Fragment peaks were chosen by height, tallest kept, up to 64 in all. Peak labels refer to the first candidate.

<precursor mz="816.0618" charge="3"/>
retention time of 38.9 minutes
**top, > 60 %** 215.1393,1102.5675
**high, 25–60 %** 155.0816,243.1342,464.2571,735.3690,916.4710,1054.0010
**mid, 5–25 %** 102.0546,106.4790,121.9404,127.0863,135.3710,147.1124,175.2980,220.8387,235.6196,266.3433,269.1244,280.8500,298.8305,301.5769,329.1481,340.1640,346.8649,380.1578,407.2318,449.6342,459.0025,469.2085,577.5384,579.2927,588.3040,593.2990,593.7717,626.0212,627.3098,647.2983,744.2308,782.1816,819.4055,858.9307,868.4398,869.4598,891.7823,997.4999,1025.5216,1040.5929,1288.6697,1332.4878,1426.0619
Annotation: {"102.0546": "imm(E)", "147.1124": "y1", "215.1393": "a2", "243.1342": "b2", "269.1244": "internal PGGG", "329.1481": "internal EAQ", "340.1640": "internal PGGGA", "407.2318": "y3", "464.2571": "y4", "469.2085": "internal PGGGAE", "593.2990": "y5", "819.4055": "y7", "868.4398": "y15^2", "1054.0010": "y20^2"}
Call: LEPGGGAEAQAVRYMPPEEGPYK (confidence 0.90)
Mods: none | Bonds covered: 8 of 22 | Protein's organism: Homo sapiens | Order not fixed by the main ion series: L1-E2, G4-E8, A9-P16, P17-E18, P21-Y22

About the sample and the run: The sample was sourced from Homo sapiens. Proteolysis: trypsin. MS/MS fragmentation: HCD.